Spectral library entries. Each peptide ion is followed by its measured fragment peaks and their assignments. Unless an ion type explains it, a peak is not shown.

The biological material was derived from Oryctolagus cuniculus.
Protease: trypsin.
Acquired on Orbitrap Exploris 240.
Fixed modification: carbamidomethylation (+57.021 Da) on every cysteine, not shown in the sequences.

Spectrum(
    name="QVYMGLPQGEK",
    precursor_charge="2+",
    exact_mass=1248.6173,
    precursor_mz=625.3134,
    mz=np.array([129.102, 130.086, 136.076, 147.113, 198.123, 200.140, 210.124, 211.107, 226.119, 228.135, 258.146, 283.140, 302.151, 333.177, 352.132, 373.186, 374.170, 391.198, 412.183, 443.226, 444.211, 461.238, 505.214, 540.276, 541.263, 558.288, 561.247, 616.314, 671.375, 674.332, 728.394, 859.437, 1022.498]),
    intensity=np.array([48, 7, 60, 12, 2, 52, 14, 4, 15, 14, 3, 7, 2, 16, 6, 8, 10, 5, 12, 2, 4, 4, 4, 5, 6, 100, 7, 8, 6, 7, 31, 21, 26]),
    assignment=["y1-H2O", "y1-NH3", "Y immonium", "y1", "int(PQ-CO)", "a2", "b2-H2O", "b2-NH3", "int(PQ)", "b2", "y2-H2O", "int(PQG)", "int(MGL)", "y3", "int(YMG)", "b3-H2O", "b3-NH3", "b3", "int(PQGE)", "y4-H2O", "y4-NH3", "y4", "b4-NH3", "y5-H2O", "y5-NH3", "y5", "b5-H2O", "precursor-H2O(2+)", "y6", "b6-H2O", "y7", "y8", "y9"]
)
Estimated confidence: 99%

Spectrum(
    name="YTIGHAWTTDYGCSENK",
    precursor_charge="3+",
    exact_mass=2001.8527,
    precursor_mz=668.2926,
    mz=np.array([110.071, 129.102, 130.086, 133.043, 136.076, 143.118, 147.113, 159.093, 171.114, 189.086, 195.089, 217.081, 237.124, 244.130, 261.157, 265.119, 266.124, 308.172, 379.211, 477.231, 572.286, 615.322, 637.258, 643.319, 694.282, 829.404, 857.347, 972.373, 1073.435, 1146.515]),
    intensity=np.array([37, 74, 12, 6, 100, 7, 21, 7, 5, 6, 9, 6, 18, 4, 16, 7, 9, 7, 6, 10, 5, 5, 7, 8, 25, 5, 14, 9, 4, 5]),
    assignment=["H immonium", "y1-H2O", "y1-NH3", "C(cam) immonium", "Y immonium", "int(IG-CO)", "y1", "W immonium", "int(IG)", "int(TD-CO)", "int(GH)", "int(TD)", "a2", "y2-NH3", "y2", "b2", "int(GHA)", "int(IGH)", "int(IGHA)", "y4", "b5", "a6", "y5", "b6", "y6", "b7", "y7", "y8", "y9", "b10"]
)
Estimated confidence: 99%

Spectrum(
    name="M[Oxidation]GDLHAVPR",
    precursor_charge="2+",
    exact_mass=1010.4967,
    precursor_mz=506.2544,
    mz=np.array([110.071, 112.087, 158.093, 175.119, 205.065, 254.162, 255.144, 256.093, 290.171, 320.092, 432.739, 442.278, 474.258, 579.337, 692.426]),
    intensity=np.array([100, 6, 9, 38, 6, 7, 10, 10, 14, 8, 5, 27, 9, 24, 8]),
    assignment=["H immonium", "R-NH3 immonium", "y1-NH3", "y1", "b2", "y2-H2O", "y2-NH3", "b3-CH4SO", "y5(2+)", "b3", "y8(2+)", "y4", "precursor-CH4SO(2+)", "y5", "y6"]
)
Estimated confidence: 99%

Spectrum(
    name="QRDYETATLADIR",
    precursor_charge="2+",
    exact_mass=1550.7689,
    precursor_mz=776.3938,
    mz=np.array([112.087, 136.076, 158.092, 175.119, 268.137, 271.176, 285.168, 288.203, 400.193, 692.303, 767.393, 767.887, 860.483, 965.438, 1246.569, 1264.582, 1267.617]),
    intensity=np.array([4, 19, 4, 30, 5, 6, 3, 100, 4, 5, 12, 17, 6, 3, 9, 52, 8]),
    assignment=["R-NH3 immonium", "Y immonium", "y1-NH3", "y1", "b2-NH3", "y2-NH3", "b2", "y2", "b3", "b5", "precursor-H2O(2+)", "precursor-NH3(2+)", "y8", "b8", "b11-H2O", "b11", "y11"]
)
Estimated confidence: 99%

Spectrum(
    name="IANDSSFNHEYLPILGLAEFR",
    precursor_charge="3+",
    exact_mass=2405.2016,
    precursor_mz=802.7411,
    mz=np.array([110.071, 120.081, 136.076, 143.117, 157.134, 158.092, 171.113, 175.119, 183.149, 185.129, 186.087, 211.144, 230.078, 301.116, 305.160, 322.188, 324.230, 508.299, 522.270, 635.354, 692.374, 805.457, 918.544, 1015.596, 1111.538, 1115.479, 1128.682, 1147.074, 1261.507, 1278.540, 1291.742, 1363.625, 1391.630, 1420.783, 1557.831]),
    intensity=np.array([19, 29, 32, 7, 34, 6, 6, 24, 48, 29, 6, 26, 6, 5, 8, 26, 6, 5, 16, 12, 80, 78, 19, 100, 6, 14, 13, 7, 6, 26, 18, 6, 19, 12, 5]),
    assignment=["H immonium", "F immonium", "Y immonium", "int(LG-CO)", "a2", "y1-NH3", "int(LG)", "y1", "int(LP-CO)", "b2", "int(AN)", "int(LP)", "int(ND)", "int(AND)", "y2-NH3", "y2", "int(LPI)", "y9(2+)", "y4", "y5", "y6", "y7", "y8", "y9", "y19(2+)", "b10", "y10", "y20(2+)", "b11-NH3", "b11", "y11", "a12", "b12", "y12", "y13"]
)
Estimated confidence: 99%